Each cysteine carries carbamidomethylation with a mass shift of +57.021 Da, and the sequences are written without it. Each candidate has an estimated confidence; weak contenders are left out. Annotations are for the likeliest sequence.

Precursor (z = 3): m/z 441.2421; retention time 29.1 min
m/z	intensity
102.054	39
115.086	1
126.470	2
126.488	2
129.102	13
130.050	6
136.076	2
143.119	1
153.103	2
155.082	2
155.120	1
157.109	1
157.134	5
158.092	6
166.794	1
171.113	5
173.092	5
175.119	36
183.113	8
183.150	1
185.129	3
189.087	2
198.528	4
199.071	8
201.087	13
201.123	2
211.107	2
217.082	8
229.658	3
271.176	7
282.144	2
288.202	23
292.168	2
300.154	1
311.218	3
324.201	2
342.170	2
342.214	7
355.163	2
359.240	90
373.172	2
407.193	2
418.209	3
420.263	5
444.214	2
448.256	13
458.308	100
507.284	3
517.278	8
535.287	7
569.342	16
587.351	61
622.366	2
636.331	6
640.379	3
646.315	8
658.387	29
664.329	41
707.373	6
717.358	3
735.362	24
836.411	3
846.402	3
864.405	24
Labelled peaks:
* 175.119 = y1
* 288.202 = y2
* 359.240 = y3
* 458.308 = y4
* 229.658 = y4^2
* 587.351 = y5
* 658.387 = y6
* 292.168 = b2
* 448.256 = b4
* 535.287 = b5
* 664.329 = b6
* 735.362 = b7
* 864.405 = b8
* 157.109 = y1-H2O
* 158.092 = y1-NH3
* 271.176 = y2-NH3
* 342.214 = y3-NH3
* 569.342 = y5-H2O
* 640.379 = y6-H2O
* 517.278 = b5-H2O
* 646.315 = b6-H2O
* 717.358 = b7-H2O
* 846.402 = b8-H2O
* 420.263 = a4
* 636.331 = a6
* 707.373 = a7
* 836.411 = a8
* 143.119 = internal VA-CO
* 157.134 = internal AL-CO
* 171.113 = internal VA
* 173.092 = internal EA-CO
* 185.129 = internal AL
* 189.087 = internal SE-CO
* 199.071 = internal SE-H2O
* 201.087 = internal EA
* 217.082 = internal SE
* 282.144 = internal AEV-H2O
* 300.154 = internal AEV
* 373.172 = internal GVSE
* 407.193 = internal YGVS
* 102.054 = E immonium
* 136.076 = Y immonium
Putative peptide: KYGVSEAEVALR, 0.99
Mods: none
Monoisotopic mass: 1320.7038 Da
Intensity explained: 90%
Bonds covered: 9 of 11
Organism: Sordaria macrospora
Observed mass: 1320.704 Da
Order not shown by the fragments: K1-Y2, G3-V4

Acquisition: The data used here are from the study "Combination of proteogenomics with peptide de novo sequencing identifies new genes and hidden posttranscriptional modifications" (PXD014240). The sample analysed here came from Sordaria macrospora. Conditions of this sample: strain: R19027 (wild type); genotype: wild type; genome: PRJNA391581; material: mycelium; time: 7 days; medium: BMM liquid medium; method: trypsin digestion, pH 8. Proteins were proteolysed with trypsin.